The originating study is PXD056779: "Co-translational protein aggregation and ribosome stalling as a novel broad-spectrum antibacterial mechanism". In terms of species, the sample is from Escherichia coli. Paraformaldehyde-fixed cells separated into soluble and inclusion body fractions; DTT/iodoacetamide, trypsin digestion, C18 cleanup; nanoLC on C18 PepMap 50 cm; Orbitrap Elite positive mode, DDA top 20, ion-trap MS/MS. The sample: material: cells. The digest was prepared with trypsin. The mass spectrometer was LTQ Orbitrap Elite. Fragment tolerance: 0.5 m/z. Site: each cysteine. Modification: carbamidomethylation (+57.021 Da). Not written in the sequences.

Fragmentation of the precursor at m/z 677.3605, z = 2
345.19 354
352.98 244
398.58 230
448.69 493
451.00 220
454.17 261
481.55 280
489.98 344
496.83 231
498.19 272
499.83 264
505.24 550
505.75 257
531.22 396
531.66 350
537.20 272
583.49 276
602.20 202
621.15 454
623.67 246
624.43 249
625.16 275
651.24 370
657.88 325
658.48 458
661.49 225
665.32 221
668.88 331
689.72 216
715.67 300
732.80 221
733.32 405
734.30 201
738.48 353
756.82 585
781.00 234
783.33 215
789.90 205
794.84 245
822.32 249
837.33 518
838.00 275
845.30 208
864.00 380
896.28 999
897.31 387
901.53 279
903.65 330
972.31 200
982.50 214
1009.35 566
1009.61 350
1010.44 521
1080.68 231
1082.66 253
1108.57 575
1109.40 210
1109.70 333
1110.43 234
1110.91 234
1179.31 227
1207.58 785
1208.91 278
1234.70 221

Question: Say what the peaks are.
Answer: 345.19 -> y3, 621.15 -> y5, 1082.66 -> y10, 733.32 -> b7, 896.28 -> b8, 448.69 -> b8++, 1009.35 -> b9, 1108.57 -> b10, 1207.58 -> b11, 505.24 -> b9++ or a5, 734.30 -> b7 13C, 897.31 -> b8 13C, 1109.40 -> b10 13C

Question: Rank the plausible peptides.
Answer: RDGGFAEYIVVK (probable, 95%)

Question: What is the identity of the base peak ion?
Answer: m/z 896.28, ion b8, the first 8 residues (RDGGFAEY), charge 1+.